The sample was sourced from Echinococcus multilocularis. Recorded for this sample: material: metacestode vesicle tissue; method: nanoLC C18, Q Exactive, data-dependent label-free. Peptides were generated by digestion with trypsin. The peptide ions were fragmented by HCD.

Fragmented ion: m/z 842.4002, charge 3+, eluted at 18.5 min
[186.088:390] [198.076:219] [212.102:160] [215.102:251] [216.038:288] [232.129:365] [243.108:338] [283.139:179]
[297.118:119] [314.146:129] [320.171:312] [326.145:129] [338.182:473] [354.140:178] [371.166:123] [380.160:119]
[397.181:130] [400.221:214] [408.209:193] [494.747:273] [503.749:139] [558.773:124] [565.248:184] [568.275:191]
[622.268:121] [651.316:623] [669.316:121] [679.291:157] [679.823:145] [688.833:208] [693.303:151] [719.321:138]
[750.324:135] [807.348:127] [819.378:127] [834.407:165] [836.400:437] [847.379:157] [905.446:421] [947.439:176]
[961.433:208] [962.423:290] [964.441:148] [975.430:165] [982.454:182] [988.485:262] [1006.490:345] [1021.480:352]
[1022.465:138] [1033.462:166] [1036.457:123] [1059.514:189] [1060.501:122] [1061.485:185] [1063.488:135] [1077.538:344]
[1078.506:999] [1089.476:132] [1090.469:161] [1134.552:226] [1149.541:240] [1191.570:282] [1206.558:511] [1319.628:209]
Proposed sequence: LSHPPGSTGATAGGQGAGGQGQHGGPANV
Certainty: high
PTMs: none
Precursor mass error: -0.6 ppm
Explained intensity: 68%
Backbone bonds with an ion: 15 of 28
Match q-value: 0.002
Protein: Syntaxin binding protein 1 (EmuJ_000380500, A0A068Y2M2)
Organism: Echinococcus multilocularis
Measured neutral mass: 2524.179 Da
Peptide ends: one end was not made by the enzyme
Order not shown by the fragments: L1-H3, P4-G9, G19-Q20, G21-Q22, H23-G25, P26-A27, N28-V29
Marked peaks: {"y12": 1078.506, "y7": 651.316, "y14": 1206.558, "b3": 338.182, "y9": 836.400, "b10": 905.446, "int GQ": 186.088, "y2": 232.129, "y11": 1021.480, "b11": 1006.490, "b12": 1077.538, "int GGQ": 243.108, "b3-H2O": 320.171, "b14": 1191.570, "b11-H2O++": 494.747, "b11-H2O": 988.485, "y2-NH3": 215.102, "y13": 1149.541, "b13": 1134.552, "y4": 400.221, "b15": 1319.628, "b16++": 688.833, "b12-H2O": 1059.514, "y12-NH3": 1061.485, "int PAN": 283.139, "y10-NH3": 947.439, "b9": 834.407, "int GGP": 212.102, "b16-H2O++": 679.823, "b11++": 503.749, "b25++": 1063.488, "int QGQ": 314.146, "y9-NH3": 819.378, "b13-H2O++": 558.773, "int GQGQ": 371.166}